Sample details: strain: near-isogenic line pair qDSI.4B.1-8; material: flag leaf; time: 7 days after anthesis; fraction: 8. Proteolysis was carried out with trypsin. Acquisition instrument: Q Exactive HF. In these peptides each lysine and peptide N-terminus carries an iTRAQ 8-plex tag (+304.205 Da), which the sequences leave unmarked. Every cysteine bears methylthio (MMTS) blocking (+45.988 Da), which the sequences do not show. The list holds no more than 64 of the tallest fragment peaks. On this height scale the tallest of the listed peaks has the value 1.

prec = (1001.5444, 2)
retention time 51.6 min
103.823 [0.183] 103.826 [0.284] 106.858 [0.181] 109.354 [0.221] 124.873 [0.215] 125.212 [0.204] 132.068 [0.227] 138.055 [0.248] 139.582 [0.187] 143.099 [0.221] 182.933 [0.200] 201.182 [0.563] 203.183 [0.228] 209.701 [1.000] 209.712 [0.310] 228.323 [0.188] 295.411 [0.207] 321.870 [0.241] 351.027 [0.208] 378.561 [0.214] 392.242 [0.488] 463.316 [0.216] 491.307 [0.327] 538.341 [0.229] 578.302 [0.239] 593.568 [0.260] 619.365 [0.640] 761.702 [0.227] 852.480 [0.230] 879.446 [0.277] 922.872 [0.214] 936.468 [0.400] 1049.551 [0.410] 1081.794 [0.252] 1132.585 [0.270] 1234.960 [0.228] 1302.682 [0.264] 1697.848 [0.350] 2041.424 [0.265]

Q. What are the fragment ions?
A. 538.341 [y2 +SK], 852.480 [y5 +WGA], 392.242 [b1 +S], 491.307 [b2 +V], 619.365 [b3 +Q], 879.446 [b5 +ME], 936.468 [b6 +G], 1049.551 [b7 +L], 1132.585 [b8-H2O], 463.316 [a2]

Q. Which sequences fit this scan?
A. SVQMEGLTWGASK
P(correct): 99%

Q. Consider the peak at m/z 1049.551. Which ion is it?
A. m/z 1049.551, ion b7, the first 7 residues (SVQMEGL), charge 1+.